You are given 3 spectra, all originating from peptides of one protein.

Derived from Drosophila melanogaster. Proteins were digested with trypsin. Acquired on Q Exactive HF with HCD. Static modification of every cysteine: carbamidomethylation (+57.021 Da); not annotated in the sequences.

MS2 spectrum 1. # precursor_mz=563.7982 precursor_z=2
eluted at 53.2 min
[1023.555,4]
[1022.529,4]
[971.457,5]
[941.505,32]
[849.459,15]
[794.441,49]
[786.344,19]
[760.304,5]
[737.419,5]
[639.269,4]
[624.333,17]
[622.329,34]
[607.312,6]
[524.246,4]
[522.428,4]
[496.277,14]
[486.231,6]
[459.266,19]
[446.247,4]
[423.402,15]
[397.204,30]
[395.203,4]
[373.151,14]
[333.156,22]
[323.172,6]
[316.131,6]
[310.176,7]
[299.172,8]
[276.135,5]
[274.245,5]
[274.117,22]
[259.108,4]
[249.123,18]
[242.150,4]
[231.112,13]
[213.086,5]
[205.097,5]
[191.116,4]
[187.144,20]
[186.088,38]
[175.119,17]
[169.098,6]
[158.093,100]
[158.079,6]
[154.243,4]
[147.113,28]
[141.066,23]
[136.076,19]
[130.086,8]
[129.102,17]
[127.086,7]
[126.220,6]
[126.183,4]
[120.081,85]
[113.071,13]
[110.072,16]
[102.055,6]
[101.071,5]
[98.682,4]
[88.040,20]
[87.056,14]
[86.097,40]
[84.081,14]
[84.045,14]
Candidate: NAFGLQVSYK [99%]
Identified fragments: y1 at 147.113; y2 at 310.176; y3 at 397.204; y4 at 496.277; y5 at 624.333; y6 at 737.419; y7 at 794.441; y8 at 941.505; b2 at 186.088; b3 at 333.156; y1-H2O at 129.102; y1-NH3 at 130.086; y5-NH3 at 607.312; b3-NH3 at 316.131; b4-NH3 at 373.151; b5-NH3 at 486.231; a1 at 87.056; a2 at 158.093; internal FG at 205.097; internal LQ at 242.150; internal AFG at 276.135; internal GLQ at 299.172; Imm-Q-NH3 at 84.045; Imm-K-NH3 at 84.081; Imm-L/I at 86.097; Imm-Q at 101.071; Imm-F at 120.081; Imm-Y at 136.076

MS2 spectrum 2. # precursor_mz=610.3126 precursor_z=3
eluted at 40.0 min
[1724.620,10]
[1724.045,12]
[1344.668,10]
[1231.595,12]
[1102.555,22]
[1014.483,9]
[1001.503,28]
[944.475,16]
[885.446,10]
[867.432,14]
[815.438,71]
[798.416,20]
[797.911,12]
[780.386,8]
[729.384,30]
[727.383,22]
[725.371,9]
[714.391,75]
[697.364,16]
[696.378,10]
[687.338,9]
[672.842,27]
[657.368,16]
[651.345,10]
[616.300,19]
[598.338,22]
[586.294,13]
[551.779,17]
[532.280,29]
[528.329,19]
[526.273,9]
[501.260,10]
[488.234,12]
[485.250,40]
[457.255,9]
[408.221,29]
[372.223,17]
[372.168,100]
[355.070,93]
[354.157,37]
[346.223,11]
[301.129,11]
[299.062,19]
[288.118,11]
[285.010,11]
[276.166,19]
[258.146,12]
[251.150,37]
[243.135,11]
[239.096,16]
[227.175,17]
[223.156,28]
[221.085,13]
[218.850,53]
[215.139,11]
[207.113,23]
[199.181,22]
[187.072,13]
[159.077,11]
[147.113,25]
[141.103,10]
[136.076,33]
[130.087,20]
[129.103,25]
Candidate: AYHLLETGETGERPQK [99%]
Identified fragments: y1 at 147.113; y3 at 372.223; y4 at 528.329; y5 at 657.368; y6 at 714.391; y7 at 815.438; y7^2 at 408.221; y8 at 944.475; y9 at 1001.503; y9^2 at 501.260; y10 at 1102.555; y10^2 at 551.779; y11 at 1231.595; y11^2 at 616.300; y12 at 1344.668; y12^2 at 672.842; y13^2 at 729.384; y14^2 at 797.911; y14^3 at 532.280; b3 at 372.168; b4 at 485.250; b5 at 598.338; b6 at 727.383; b8 at 885.446; b9 at 1014.483; y1-H2O at 129.103; y1-NH3 at 130.087; y2-NH3 at 258.146; y6-H2O at 696.378; y6-NH3 at 697.364; y7-NH3 at 798.416; b3-H2O at 354.157; b8-H2O at 867.432; a2 at 207.113; a4 at 457.255; internal TG at 159.077; internal GE at 187.072; internal LL-CO at 199.181; internal LE-CO at 215.139; internal HL-CO at 223.156; internal LL at 227.175; internal LE at 243.135; internal HL at 251.150; internal ETG at 288.118; internal YH at 301.129; Imm-Y at 136.076

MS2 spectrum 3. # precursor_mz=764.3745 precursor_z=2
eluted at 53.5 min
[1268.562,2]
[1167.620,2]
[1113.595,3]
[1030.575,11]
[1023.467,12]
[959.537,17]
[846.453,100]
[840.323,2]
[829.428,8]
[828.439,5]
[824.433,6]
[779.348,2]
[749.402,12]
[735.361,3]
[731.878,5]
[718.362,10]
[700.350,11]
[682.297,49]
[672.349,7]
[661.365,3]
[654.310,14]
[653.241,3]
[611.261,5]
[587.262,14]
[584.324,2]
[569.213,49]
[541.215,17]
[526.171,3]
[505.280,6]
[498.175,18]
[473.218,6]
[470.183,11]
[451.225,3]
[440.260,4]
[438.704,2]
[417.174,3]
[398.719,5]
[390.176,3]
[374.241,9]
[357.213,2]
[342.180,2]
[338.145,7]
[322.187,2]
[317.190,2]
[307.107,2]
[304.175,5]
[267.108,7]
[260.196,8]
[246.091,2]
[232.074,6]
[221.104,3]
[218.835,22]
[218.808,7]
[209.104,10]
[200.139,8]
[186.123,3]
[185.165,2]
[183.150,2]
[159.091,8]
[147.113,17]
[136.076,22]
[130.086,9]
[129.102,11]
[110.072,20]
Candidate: ACEHALPPFMNLK [99%]
Identified fragments: y1 at 147.113; y2 at 260.196; y3 at 374.241; y4 at 505.280; y6 at 749.402; y7 at 846.453; y8 at 959.537; y9 at 1030.575; y10 at 1167.620; y10^2 at 584.324; b2 at 232.074; b4 at 498.175; b5 at 569.213; b6 at 682.297; b7 at 779.348; b7^2 at 390.176; b8^2 at 438.704; b9 at 1023.467; b11 at 1268.562; y1-H2O at 129.102; y1-NH3 at 130.086; y3-NH3 at 357.213; y7-NH3 at 829.428; a4 at 470.183; a5 at 541.215; internal HA at 209.104; internal MN at 246.091; internal EH at 267.108; internal HAL at 322.187; internal EHA at 338.145; internal PPF at 342.180; internal PPFM at 473.218; internal PPFMN at 587.262; internal PPFMNL at 700.350; Imm-H at 110.072

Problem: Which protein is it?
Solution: Large ribosomal subunit protein uL29m (mRpL47, Q8T3V6).

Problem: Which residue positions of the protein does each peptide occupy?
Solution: AYHLLETGETGERPQK (147-162), NAFGLQVSYK (166-175), ACEHALPPFMNLK (176-188).

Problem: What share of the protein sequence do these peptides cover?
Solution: 14% of the protein: 39 of 271 residues.